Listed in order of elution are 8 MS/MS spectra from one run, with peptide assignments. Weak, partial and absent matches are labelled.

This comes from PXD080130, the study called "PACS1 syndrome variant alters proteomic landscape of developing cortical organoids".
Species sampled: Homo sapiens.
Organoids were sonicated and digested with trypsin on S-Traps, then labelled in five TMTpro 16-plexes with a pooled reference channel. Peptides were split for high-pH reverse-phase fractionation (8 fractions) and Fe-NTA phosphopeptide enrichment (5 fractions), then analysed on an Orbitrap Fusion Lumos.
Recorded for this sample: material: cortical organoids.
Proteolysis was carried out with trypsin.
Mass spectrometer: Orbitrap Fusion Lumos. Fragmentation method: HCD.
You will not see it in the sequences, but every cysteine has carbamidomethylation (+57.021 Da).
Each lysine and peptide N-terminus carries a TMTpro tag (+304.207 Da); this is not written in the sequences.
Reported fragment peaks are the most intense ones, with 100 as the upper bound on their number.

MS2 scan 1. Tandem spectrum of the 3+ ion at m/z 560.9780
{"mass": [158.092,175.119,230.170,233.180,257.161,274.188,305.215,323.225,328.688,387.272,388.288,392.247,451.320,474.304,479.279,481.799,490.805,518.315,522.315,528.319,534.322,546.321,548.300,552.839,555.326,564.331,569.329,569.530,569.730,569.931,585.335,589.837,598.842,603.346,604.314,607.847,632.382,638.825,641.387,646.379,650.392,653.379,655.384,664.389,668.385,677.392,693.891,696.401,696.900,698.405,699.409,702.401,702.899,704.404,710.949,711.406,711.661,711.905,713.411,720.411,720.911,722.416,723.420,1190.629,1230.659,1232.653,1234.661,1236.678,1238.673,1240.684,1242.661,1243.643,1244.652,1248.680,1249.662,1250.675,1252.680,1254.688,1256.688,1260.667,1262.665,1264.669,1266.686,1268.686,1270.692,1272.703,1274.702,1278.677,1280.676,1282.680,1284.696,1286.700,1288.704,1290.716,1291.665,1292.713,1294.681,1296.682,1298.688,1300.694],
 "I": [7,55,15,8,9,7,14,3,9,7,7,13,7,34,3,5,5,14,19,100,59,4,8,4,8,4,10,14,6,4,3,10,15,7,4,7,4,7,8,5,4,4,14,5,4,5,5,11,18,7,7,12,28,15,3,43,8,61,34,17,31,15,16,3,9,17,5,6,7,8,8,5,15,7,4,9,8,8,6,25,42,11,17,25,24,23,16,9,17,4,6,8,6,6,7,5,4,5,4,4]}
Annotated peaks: 175.119 (y1); 274.188 (y2); 387.272 (y3); 474.304 (y4); 603.346 (y5); 392.247 (b1); 479.279 (b2); 604.314 (b5 2+); 158.092 (y1-NH3); 257.161 (y2-NH3); 585.335 (y5-H2O); 552.839 (y7-H3PO4 2+); 548.300 (b3-H3PO4); 490.805 (b4-H3PO4 2+); 555.326 (b5-H3PO4 2+); 598.842 (b6-H3PO4 2+); 638.825 (b6-H2O 2+); 655.384 (b7-H3PO4 2+); 528.319 (parent-H3PO4 3+); 305.215 (cleaved tag)
Call: SSS[+79.9663]KESLVR
Probability: 0.95
Bonds covered: 7 of 8; Stretches of unproven order: S3-K4

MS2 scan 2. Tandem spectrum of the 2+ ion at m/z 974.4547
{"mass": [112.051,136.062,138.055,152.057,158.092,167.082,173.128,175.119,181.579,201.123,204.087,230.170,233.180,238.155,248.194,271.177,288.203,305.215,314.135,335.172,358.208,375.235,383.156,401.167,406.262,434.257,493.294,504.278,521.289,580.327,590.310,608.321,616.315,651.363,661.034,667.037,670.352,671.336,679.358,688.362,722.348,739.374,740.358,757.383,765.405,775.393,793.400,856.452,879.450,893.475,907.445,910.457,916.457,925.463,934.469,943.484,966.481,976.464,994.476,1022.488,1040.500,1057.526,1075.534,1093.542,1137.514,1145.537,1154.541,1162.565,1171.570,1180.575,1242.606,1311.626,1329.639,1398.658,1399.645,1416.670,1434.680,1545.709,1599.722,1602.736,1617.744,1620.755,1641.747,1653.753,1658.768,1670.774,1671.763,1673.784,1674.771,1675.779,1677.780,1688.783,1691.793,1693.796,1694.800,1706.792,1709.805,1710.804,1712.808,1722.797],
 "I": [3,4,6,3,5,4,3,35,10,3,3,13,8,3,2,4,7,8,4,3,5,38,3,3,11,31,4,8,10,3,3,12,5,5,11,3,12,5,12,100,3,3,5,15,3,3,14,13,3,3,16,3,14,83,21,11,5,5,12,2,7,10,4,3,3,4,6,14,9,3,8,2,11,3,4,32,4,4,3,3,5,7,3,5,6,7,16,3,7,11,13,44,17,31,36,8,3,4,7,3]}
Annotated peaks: 175.119 (y1); 288.203 (y2); 375.235 (y3); 504.278 (y4); 688.362 (y6); 434.257 (b1); 521.289 (b2); 608.321 (b3); 679.358 (b4); 793.400 (b5); 907.445 (b6); 994.476 (b7); 1093.542 (b8); 158.092 (y1-NH3); 271.177 (y2-NH3); 358.208 (y3-NH3); 670.352 (y6-H2O); 671.336 (y6-NH3); 757.383 (y7-H3PO4); 856.452 (y8-H3PO4); 943.484 (y9-H3PO4); 1057.526 (y10-H3PO4); 1171.570 (y11-H3PO4); 1242.606 (y12-H3PO4); 1329.639 (y13-H3PO4); 1416.670 (y14-H3PO4); 590.310 (b3-H2O); 775.393 (b5-H2O); 976.464 (b7-H2O); 1075.534 (b8-H2O); 1162.565 (b9-H3PO4); 406.262 (a1); 493.294 (a2); 580.327 (a3); 651.363 (a4); 765.405 (a5); 879.450 (a6); 966.481 (a7); 925.463 (parent-H3PO4 2+); 173.128 (int SL-CO); 201.123 (int SL); 314.135 (int PSE); 401.167 (int PSES); 305.215 (cleaved tag)
Call: ESSANNSVS[+79.9663]PSESLR
Probability: 0.99
Bonds covered: 13 of 14; Stretches of unproven order: P10-S11

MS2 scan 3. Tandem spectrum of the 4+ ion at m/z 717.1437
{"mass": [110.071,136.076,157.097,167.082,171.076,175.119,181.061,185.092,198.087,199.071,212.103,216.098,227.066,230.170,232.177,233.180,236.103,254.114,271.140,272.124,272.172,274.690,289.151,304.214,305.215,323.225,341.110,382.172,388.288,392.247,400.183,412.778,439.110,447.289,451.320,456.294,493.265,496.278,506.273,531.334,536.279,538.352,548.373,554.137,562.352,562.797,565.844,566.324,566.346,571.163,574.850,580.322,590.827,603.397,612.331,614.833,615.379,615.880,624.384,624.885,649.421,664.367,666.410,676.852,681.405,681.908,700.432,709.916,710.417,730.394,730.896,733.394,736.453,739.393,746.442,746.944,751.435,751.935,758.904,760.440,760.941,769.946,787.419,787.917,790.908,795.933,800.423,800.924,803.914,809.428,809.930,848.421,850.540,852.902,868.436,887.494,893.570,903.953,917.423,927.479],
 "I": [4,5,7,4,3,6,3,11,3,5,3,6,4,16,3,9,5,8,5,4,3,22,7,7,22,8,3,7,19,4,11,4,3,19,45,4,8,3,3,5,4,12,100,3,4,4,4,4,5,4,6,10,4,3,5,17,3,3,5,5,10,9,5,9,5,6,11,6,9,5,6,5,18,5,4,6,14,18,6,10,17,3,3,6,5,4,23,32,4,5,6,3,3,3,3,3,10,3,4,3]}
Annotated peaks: 451.320 (y1); 548.373 (y2); 274.690 (y2 2+); 649.421 (y3); 736.453 (y4); 392.247 (b1); 412.778 (b2 2+); 496.278 (b3 2+); 580.322 (b5 2+); 730.394 (b8 2+); 758.904 (b9 2+); 809.428 (b10 2+); 893.570 (b3-H3PO4); 447.289 (b3-H3PO4 2+); 531.334 (b5-H3PO4 2+); 574.850 (b6-H3PO4 2+); 614.833 (b6-H2O 2+); 624.384 (b7-H3PO4 2+); 664.367 (b7-H2O 2+); 681.405 (b8-H3PO4 2+); 709.916 (b9-H3PO4 2+); 760.440 (b10-H3PO4 2+); 800.423 (b10-H2O 2+); 157.097 (int PS-CO); 167.082 (int PS-H2O); 185.092 (int PS); 198.087 (int SQ-H2O); 216.098 (int SQ); 254.114 (int PSS-H2O); 271.140 (int VNG); 272.124 (int PSS); 400.183 (int PSSQ); 305.215 (cleaved tag); 624.885 (b7-H3PO4 2+ isotope); 681.908 (b8-H3PO4 2+ isotope); 710.417 (b9-H3PO4 2+ isotope); 730.896 (b8 2+ isotope); 760.941 (b10-H3PO4 2+ isotope); 800.924 (b10-H2O 2+ isotope); 809.930 (b10 2+ isotope)
Call: SKS[+79.9663]PASVNGTPSSQLSTPK
Probability: 0.98
Bonds covered: 11 of 18; Stretches of unproven order: P4-A5, S6-N8, P11-L15

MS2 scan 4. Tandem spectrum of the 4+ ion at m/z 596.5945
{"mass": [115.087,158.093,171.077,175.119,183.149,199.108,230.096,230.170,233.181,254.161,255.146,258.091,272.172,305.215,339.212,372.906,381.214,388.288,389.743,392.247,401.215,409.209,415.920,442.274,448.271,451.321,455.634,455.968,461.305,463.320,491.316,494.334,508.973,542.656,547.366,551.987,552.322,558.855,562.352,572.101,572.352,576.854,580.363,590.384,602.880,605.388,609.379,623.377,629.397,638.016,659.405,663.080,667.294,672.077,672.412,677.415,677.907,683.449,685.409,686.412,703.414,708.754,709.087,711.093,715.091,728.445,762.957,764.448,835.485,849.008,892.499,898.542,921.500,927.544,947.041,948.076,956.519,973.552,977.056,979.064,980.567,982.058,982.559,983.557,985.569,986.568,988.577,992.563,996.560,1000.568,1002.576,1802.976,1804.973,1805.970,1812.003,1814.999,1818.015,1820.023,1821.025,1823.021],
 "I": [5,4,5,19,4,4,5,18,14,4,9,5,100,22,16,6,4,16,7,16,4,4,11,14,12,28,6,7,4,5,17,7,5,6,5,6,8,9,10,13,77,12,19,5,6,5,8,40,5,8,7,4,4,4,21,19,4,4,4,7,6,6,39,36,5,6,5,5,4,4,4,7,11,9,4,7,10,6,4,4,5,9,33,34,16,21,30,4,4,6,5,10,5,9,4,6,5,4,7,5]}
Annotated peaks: 175.119 (y1); 272.172 (y2); 401.215 (y3); 455.634 (y6 3+); 996.560 (y11 2+); 392.247 (b1); 491.316 (b2); 590.384 (b3); 158.093 (y1-NH3); 254.161 (y2-H2O); 255.146 (y2-NH3); 659.405 (b4-H3PO4); 921.500 (b6-H3PO4); 983.557 (b9-NH3 2+); 463.320 (a2); 572.101 (parent-H3PO4 4+); 305.215 (cleaved tag); 455.968 (y6 3+ isotope)
Call: SVVS[+79.9663]FDKVKEPR
Probability: 0.99
Bonds covered: 7 of 11; Stretches of unproven order: S4-D6, K7-K9

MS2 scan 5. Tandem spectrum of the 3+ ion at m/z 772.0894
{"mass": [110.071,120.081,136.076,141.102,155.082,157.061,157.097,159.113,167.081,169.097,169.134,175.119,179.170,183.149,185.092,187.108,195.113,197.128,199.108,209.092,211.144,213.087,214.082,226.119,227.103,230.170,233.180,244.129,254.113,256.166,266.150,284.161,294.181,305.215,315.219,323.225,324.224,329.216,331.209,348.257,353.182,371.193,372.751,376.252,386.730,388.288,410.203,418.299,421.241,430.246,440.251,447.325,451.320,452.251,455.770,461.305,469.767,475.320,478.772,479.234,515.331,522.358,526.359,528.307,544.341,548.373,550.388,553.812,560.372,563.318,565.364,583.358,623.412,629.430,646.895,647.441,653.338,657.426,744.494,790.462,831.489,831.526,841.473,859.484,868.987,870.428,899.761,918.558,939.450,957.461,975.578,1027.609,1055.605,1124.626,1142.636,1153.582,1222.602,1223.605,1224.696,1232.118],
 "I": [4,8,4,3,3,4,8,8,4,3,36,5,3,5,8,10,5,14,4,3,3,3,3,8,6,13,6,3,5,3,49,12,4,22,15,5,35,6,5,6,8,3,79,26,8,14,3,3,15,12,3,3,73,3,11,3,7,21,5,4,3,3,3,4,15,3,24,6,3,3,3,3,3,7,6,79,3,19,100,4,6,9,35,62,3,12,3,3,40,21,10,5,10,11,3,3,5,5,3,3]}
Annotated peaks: 451.320 (y1); 550.388 (y2); 647.441 (y3); 324.224 (y3 2+); 744.494 (y4); 372.751 (y4 2+); 831.526 (y5); 918.558 (y6); 975.578 (y7); 376.252 (b1); 475.320 (b2); 870.428 (b5); 957.461 (b6); 1153.582 (b8); 629.430 (y3-H2O); 544.341 (b3-H3PO4); 657.426 (b4-H3PO4); 859.484 (b6-H3PO4); 939.450 (b6-H2O); 1055.605 (b8-H3PO4); 1142.636 (b9-H3PO4); 1222.602 (b9-H2O); 348.257 (a1); 447.325 (a2); 157.097 (int VG); 159.113 (int VS-CO); 167.081 (int SP-H2O); 169.097 (int VS-H2O); 169.134 (int PV-CO); 185.092 (int SP); 187.108 (int VS); 195.113 (int PP); 197.128 (int PV); 226.119 (int SVG-H2O); 244.129 (int SVG); 266.150 (int SPV-H2O); 284.161 (int SPV); 294.181 (int PPV); 371.193 (int SPVS); 440.251 (int PVSVG); 305.215 (cleaved tag); 1223.605 (b9-H2O isotope)
Call: AVS[+79.9663]LDSPVSVGSSPPVK
Probability: 0.99
Bonds covered: 12 of 16; Stretches of unproven order: S3-D5, P7-V8, S9-V10

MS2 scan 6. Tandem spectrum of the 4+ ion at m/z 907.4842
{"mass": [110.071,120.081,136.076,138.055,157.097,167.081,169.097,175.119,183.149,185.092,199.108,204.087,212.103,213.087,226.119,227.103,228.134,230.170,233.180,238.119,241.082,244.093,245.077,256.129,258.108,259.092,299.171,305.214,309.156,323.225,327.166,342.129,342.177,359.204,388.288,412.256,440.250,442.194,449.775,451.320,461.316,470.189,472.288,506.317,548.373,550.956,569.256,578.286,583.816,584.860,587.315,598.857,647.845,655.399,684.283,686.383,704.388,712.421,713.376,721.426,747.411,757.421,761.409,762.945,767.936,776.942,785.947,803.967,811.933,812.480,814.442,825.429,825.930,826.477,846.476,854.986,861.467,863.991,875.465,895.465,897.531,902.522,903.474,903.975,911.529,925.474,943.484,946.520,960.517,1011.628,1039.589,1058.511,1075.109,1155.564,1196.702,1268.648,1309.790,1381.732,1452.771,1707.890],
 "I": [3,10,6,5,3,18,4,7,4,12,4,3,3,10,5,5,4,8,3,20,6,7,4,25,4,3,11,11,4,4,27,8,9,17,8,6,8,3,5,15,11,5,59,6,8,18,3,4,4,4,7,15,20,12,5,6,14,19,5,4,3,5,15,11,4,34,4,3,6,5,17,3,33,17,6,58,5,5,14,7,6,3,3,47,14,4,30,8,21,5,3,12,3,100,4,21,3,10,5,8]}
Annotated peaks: 175.119 (y1); 359.204 (y3); 472.288 (y4); 587.315 (y5); 686.383 (y6); 757.421 (y7); 814.442 (y8); 943.484 (y9); 1058.511 (y10); 1155.564 (y11); 578.286 (y11 2+); 1268.648 (y12); 1381.732 (y13); 1452.771 (y14); 1707.890 (y17); 461.316 (b1); 583.816 (b8 2+); 647.845 (b9 2+); 704.388 (b10 2+); 761.409 (b11 2+); 825.930 (b12 2+); 875.465 (b13 2+); 903.975 (b14 2+); 960.517 (b15 2+); 342.177 (y3-NH3); 228.134 (y4-NH3 2+); 925.474 (y9-H2O); 449.775 (b6-H3PO4 2+); 1011.628 (b7-H3PO4); 506.317 (b7-H3PO4 2+); 1196.702 (b9-H3PO4); 598.857 (b9-H3PO4 2+); 1309.790 (b10-H3PO4); 655.399 (b10-H3PO4 2+); 712.421 (b11-H3PO4 2+); 776.942 (b12-H3PO4 2+); 826.477 (b13-H3PO4 2+); 854.986 (b14-H3PO4 2+); 895.465 (b14-NH3 2+); 911.529 (b15-H3PO4 2+); 157.097 (int VG); 167.081 (int PS-H2O); 185.092 (int PS); 213.087 (int PD); 238.119 (int PSA-H2O); 244.093 (int NE); 245.077 (int DE); 256.129 (int PSA); 258.108 (int EGA); 299.171 (int LGQ); 327.166 (int PSAA); 342.129 (int PDE); 412.256 (int LGQL); 440.250 (int PSAAI); 470.189 (int PDEGA); 569.256 (int PDEGAV); 305.214 (cleaved tag)
Call: RPLSAS[+79.9663]LGQLNEVGLPSAAILPDEGAVDLPSR
Probability: 0.55
Competing matches: RPLS[+79.9663]ASLGQLNEVGLPSAAILPDEGAVDLPSR (0.40)
The fragments leave the site open.

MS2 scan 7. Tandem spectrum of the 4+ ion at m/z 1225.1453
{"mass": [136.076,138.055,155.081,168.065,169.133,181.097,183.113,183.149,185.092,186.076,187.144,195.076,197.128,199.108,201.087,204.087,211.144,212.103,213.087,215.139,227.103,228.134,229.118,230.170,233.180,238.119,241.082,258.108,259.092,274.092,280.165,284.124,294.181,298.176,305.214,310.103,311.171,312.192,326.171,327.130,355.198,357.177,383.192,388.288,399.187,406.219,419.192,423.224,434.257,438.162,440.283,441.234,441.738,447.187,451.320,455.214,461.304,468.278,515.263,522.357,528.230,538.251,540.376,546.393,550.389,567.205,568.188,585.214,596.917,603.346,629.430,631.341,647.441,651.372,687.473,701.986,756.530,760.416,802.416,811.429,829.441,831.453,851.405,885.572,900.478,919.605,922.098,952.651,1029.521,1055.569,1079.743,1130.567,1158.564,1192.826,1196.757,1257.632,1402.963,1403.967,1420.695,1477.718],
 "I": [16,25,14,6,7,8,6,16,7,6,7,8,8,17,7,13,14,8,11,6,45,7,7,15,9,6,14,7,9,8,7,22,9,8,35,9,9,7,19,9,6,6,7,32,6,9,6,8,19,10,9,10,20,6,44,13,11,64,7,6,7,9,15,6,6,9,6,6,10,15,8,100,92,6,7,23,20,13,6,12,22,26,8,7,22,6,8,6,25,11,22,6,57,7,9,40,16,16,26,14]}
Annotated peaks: 451.320 (y1); 550.389 (y2); 647.441 (y3); 1079.743 (y4); 540.376 (y4 2+); 1192.826 (y5); 596.917 (y5 2+); 1402.963 (y7); 701.986 (y7 2+); 922.098 (y11 2+); 468.278 (b1); 631.341 (b2); 829.441 (b4); 900.478 (b5); 1029.521 (b6); 1158.564 (b7); 1257.632 (b8); 1420.695 (b9); 1477.718 (b10); 629.430 (y3-H2O); 811.429 (b4-H2O); 440.283 (a1); 603.346 (a2); 1130.567 (a7); 155.081 (int GP); 169.133 (int PV-CO); 181.097 (int PT-H2O); 183.149 (int PL-CO); 187.144 (int LT-CO); 197.128 (int PV); 199.108 (int PT); 201.087 (int AE); 211.144 (int PL); 215.139 (int LT); 227.103 (int PE); 228.134 (int VQ); 229.118 (int EV); 241.082 (int EE-H2O); 258.108 (int QE); 259.092 (int EE); 284.124 (int GPE); 294.181 (int PLT-H2O); 312.192 (int PLT); 326.171 (int PEV); 357.177 (int VQE); 383.192 (int GPEV); 399.187 (int PTAE); 441.234 (int PLTE); 447.187 (int YGPE); 455.214 (int PEVE); 528.230 (int PTAEE); 546.393 (int IK); 651.372 (int PLTEPI); 756.530 (int PIIK); 952.651 (int PIIKPV); 136.076 (imm. Y); 305.214 (cleaved tag); 1403.967 (y7 isotope)
Call: YYPTAEEVYGPEVET[+79.9663]IVQEEDTQPLTEPIIKPVK
Probability: 0.45
Competing matches: YYPTAEEVYGPEVETIVQEEDT[+79.9663]QPLTEPIIKPVK (0.40)
The fragments leave the site open.

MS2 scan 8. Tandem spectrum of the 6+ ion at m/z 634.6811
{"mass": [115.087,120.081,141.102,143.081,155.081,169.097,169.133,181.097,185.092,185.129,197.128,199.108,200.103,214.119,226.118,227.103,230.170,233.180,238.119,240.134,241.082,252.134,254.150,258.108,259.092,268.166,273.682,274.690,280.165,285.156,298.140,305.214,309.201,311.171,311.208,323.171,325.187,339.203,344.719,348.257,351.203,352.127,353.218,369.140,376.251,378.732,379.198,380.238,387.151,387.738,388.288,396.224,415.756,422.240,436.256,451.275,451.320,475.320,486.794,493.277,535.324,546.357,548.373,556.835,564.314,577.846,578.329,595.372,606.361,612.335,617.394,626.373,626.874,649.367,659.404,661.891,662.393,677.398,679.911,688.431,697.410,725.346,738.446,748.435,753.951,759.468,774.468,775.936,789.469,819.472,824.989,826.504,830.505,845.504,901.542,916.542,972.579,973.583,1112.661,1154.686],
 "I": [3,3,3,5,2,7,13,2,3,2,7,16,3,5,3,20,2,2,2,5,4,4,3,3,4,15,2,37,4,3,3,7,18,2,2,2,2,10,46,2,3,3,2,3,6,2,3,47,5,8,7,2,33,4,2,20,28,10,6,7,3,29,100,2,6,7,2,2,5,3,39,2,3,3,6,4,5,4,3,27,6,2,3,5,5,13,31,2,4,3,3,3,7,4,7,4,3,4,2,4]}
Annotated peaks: 451.320 (y1); 548.373 (y2); 274.690 (y2 2+); 774.468 (y4); 387.738 (y4 2+); 845.504 (y5); 916.542 (y6); 1112.661 (y8); 556.835 (y8 2+); 376.251 (b1); 475.320 (b2); 546.357 (b3); 617.394 (b4); 688.431 (b5); 759.468 (b6); 830.505 (b7); 901.542 (b8); 972.579 (b9); 659.404 (y3-H2O); 378.732 (y4-H2O 2+); 1154.686 (b11-H3PO4); 348.257 (a1); 115.087 (int AA-CO); 141.102 (int PA-CO); 143.081 (int AA); 169.097 (int PA); 169.133 (int PV-CO); 185.129 (int AI); 197.128 (int PV); 199.108 (int EP-CO); 200.103 (int AQ); 214.119 (int AAA); 227.103 (int EP); 240.134 (int PAA); 241.082 (int EE-H2O); 258.108 (int QE); 259.092 (int EE); 268.166 (int PVA); 285.156 (int AAAA); 298.140 (int APE); 339.203 (int PVAA); 352.127 (int AVT[+79.9663]); 353.218 (int PAAI); 369.140 (int QEE-H2O); 387.151 (int QEE); 436.256 (int PVAAP); 305.214 (cleaved tag); 973.583 (b9 isotope)
Call: AVAAAAAAAVT[+79.9663]PAAIAAATTTLAQEEPVAAPEPK
Probability: 0.90
Bonds covered: 15 of 33; Stretches of unproven order: V10-E26, P27-V28, P31-E32